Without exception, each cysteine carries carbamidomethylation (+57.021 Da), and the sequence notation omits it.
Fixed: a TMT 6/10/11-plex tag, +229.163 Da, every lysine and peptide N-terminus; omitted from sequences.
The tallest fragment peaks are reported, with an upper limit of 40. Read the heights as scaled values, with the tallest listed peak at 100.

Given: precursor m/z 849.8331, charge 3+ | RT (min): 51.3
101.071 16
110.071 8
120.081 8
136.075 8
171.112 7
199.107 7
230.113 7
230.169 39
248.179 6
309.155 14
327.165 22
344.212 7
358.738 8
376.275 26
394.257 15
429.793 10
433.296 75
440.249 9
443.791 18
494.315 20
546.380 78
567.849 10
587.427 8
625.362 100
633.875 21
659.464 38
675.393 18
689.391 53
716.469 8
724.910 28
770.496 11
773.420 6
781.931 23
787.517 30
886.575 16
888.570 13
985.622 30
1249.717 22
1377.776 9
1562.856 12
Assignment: KEAVTFDQANPTQILGK (confidence 99%)
Mods: only the fixed ones | Calculated monoisotopic mass: 2546.4677 Da | Precursor mass error: +3.8 ppm | Intensity explained: 86% | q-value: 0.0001 | Source protein: Phospholipase A-2-activating protein (PLAA, Q9Y263) | Neutral mass: 2546.477 Da
Explained peaks:
ion	m/z
imm. Q	101.071
imm. F	120.081
int(AV)	171.112
int(PT)	199.107
int(TQ)	230.113
whole tag	230.169
int(PTQ-H2O)	309.155
int(PTQ)	327.165
b2²⁺	358.738
y1	376.275
b3²⁺	394.257
y2	433.296
int(PTQI)	440.249
b4²⁺	443.791
b5²⁺	494.315
y3	546.380
b6²⁺	567.849
b1	587.427
b7²⁺	625.362
y4	659.464
b8²⁺	689.391
b2	716.469
b9²⁺	724.910
b10-NH3²⁺	773.420
b10²⁺	781.931
b4	886.575
y6	888.570
y7	985.622
b7	1249.717
b8	1377.776
b10	1562.856

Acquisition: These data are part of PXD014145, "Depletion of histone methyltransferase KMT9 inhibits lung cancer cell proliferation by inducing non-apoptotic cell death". Origin (species): Homo sapiens. Recorded for this sample: strain: A549; material: cells; time: 3 days after transfection; medium: DMEM with 10% fetal calf serum; mixed conditions: siControl and siKMT9alpha knock-down, 4 replicates each. The protein sample was treated with trypsin for digestion. Instrument: Q Exactive (fragmentation by HCD).